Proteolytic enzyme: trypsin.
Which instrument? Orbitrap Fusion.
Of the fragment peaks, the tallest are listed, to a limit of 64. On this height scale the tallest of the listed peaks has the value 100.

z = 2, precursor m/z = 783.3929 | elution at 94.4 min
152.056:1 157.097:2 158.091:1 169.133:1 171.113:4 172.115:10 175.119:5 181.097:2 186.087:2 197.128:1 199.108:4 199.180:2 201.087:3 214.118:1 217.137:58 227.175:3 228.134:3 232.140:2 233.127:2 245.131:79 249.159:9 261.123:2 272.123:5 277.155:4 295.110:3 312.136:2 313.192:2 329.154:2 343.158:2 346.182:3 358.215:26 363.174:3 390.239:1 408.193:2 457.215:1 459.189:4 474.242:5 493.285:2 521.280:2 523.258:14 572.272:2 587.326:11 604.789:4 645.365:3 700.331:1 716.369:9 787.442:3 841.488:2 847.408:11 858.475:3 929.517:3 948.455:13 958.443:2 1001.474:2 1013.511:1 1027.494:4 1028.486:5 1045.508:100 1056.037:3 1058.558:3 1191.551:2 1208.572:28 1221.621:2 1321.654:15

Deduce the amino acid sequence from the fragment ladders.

In neutral form, the 2+ precursor at m/z 783.3929 has a mass of 1564.771 Da.

y ions read from the C-terminal end; the starting point is water plus a proton (19.018):
y1 175.119: +156.101 = R
y2 232.140: +57.021 = G
y3 346.182: +114.042 = N
y4 474.242: +128.060 = Q
y5 587.326: +113.084 = L/I
y6 716.369: +129.043 = E
y7 847.408: +131.039 = M
y8 948.455: +101.047 = T
y9 1045.508: +97.053 = P
y10 1208.572: +163.064 = Y
y11 1321.654: +113.082 = L/I
Subtract the last y ion from the whole peptide (MH+): 244.12 = possibly F + P, or L/I + M

The b ladder begins at 1.007 (a proton) and is read from the N-terminus:
b2 245.131: +244.124 = possibly F + P, or L/I + M
b3 358.215: +113.084 = L/I
b4 521.280: +163.065 = Y

From these steps alone: (244.124 Da)LYPTMELQNGR. I and L are not distinguished.

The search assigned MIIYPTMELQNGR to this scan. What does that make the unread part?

- MI: calculated 244.125, observed 244.124
Calculated mass 1564.774 Da; observed 1564.771 Da.

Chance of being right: 99%
Peak annotations: 158.091 -> y1-NH3+, 171.113 -> PT-CO internal, 175.119 -> y1+, 181.097 -> PT-H2O internal, 199.108 -> PT internal, 199.180 -> II-CO internal, 217.137 -> a2+, 227.175 -> II internal, 232.140 -> y2+, 233.127 -> YP-CO internal, 245.131 -> b2+, 249.159 -> IY-CO internal, 261.123 -> YP internal, 277.155 -> IY internal, 329.154 -> y3-NH3+, 346.182 -> y3+, 358.215 -> b3+, 390.239 -> IIY internal, 457.215 -> y4-NH3+, 459.189 -> PTME internal, 474.242 -> y4+, 493.285 -> a4+, 521.280 -> b4+, 523.258 -> y9++, 572.272 -> PTMEL internal, 587.326 -> y5+, 604.789 -> y10++, 700.331 -> PTMELQ internal, 716.369 -> y6+, 847.408 -> y7+, 948.455 -> y8+, 1027.494 -> y9-H2O+, 1028.486 -> y9-NH3+, 1045.508 -> y9+, 1191.551 -> y10-NH3+, 1208.572 -> y10+, 1321.654 -> y11+
Probably mixed in: AEAAYEAAAAALSQAR [z=2] - 201.087 -> b2+, 272.123 -> b3+, 343.158 -> b4+, 645.365 -> y6+, 787.442 -> y8+, 858.475 -> y9+, 929.517 -> y10+, 1058.558 -> y11+, 1221.621 -> y12+